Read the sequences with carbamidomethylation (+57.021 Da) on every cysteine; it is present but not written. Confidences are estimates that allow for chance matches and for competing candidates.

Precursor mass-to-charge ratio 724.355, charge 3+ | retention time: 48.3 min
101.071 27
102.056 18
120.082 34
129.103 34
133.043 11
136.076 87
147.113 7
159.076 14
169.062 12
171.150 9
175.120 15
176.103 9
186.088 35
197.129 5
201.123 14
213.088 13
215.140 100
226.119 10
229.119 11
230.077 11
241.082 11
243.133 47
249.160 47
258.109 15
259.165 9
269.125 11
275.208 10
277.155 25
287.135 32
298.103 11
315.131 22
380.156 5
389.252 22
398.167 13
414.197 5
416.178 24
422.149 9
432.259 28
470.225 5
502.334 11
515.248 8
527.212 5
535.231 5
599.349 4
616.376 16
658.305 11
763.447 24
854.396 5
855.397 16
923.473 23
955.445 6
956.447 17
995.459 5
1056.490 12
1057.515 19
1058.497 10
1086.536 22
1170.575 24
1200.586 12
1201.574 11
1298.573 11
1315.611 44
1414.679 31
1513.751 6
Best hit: IETGQEVVDNYCFNLNKK (confident, 99%)
Modifications: only the fixed ones
Chemical formula: C94H147N25O32S
Calculated mass: 2170.0365 Da
Share of listed intensity explained: 70%
Neutral mass: 2170.043 Da
Peak identities:
101.071  imm. Q
102.056  imm. E
120.082  imm. F
129.103  y1-H2O
133.043  imm. C(cam)
136.076  imm. Y
147.113  y1
159.076  internal TG
186.088  internal GQ
201.123  internal EV-CO
215.140  a2
229.119  internal EV
230.077  internal DN
243.133  b2
258.109  internal QE
269.125  internal TGQ-H2O
275.208  y2
287.135  internal TGQ
315.131  internal GQE
389.252  y3
414.197  internal GQEV
416.178  internal ETGQ
422.149  internal CFN
502.334  y4
535.231  internal CFNL
599.349  y5-NH3
616.376  y5
658.305  b6
763.447  y6
923.473  y7
956.447  y16-NH3++
1086.536  y8
1200.586  y9
1298.573  y10-NH3
1315.611  y10
1414.679  y11
1513.751  y12

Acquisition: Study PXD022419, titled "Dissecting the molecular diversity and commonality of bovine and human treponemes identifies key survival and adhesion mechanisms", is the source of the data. Recorded for this sample: material: cell pellet. Protein digestion was performed with trypsin. Measurements were performed with Q Exactive as the instrument.